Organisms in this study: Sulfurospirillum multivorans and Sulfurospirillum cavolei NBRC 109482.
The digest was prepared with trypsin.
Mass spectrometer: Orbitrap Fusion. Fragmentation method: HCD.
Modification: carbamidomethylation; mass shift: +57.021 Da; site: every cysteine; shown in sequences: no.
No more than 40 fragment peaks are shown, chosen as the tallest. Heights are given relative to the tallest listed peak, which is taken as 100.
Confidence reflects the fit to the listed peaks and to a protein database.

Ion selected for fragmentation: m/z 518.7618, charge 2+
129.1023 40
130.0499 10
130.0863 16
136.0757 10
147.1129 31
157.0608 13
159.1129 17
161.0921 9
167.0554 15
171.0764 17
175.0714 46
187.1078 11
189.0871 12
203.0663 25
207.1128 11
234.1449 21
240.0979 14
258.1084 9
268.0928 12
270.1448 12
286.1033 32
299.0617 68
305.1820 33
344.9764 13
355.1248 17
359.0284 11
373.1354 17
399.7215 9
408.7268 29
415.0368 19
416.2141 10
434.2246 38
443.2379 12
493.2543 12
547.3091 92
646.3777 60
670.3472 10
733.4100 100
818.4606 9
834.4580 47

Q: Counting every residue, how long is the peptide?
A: It contains 10 residues.

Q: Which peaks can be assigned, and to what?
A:
  147.1129 y1+
  234.1449 y2+
  305.1820 y3+
  434.2246 y4+
  547.3091 y5+
  646.3777 y6+
  733.4100 y7+
  834.4580 y8+
  203.0663 b2+
  129.1023 y1-H2O+
  130.0863 y1-NH3+
  416.2141 y4-H2O+
  408.7268 y8-H2O++
  286.1033 b3-H2O+
  373.1354 b4-H2O+
  175.0714 a2+
  159.1129 SV-CO internal
  161.0921 ST-CO internal
  171.0764 ST-H2O internal
  187.1078 SV internal
  189.0871 ST internal

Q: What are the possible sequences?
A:
  DSTSVIEASK [confident]